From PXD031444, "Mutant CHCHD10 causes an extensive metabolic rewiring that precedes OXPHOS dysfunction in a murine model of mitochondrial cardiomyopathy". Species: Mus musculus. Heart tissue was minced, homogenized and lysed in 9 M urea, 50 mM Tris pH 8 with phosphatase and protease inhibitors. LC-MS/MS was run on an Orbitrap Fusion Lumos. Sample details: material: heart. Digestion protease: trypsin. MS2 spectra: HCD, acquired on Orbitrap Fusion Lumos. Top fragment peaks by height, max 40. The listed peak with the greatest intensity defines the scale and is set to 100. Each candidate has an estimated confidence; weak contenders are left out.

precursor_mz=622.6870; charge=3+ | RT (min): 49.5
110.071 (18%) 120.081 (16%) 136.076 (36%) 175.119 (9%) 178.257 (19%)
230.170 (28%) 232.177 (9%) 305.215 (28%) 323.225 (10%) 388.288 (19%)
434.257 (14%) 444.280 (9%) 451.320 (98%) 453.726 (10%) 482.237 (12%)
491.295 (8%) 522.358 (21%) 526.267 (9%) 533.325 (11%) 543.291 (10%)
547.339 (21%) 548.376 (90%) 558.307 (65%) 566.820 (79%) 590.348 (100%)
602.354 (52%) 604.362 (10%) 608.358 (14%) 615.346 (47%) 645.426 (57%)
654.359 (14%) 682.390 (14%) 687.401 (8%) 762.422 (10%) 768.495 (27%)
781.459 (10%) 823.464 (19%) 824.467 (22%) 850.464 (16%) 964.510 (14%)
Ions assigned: y1 451.320, y2 522.358, y3 682.390, y4 781.459, b5 823.464, b3-NH3 602.354, imm(F) 120.081, imm(Y) 136.076, tag ion 305.215
Candidate: K[+304.2071]DAGFYVVC[+57.0215]AK[+304.2071] - moderate; alternatively [+304.2071]-KDAGFYVVC[+57.0215]AK[+304.2071] - very low
Organism: Mus musculus | Precursor neutral mass: 1865.039 Da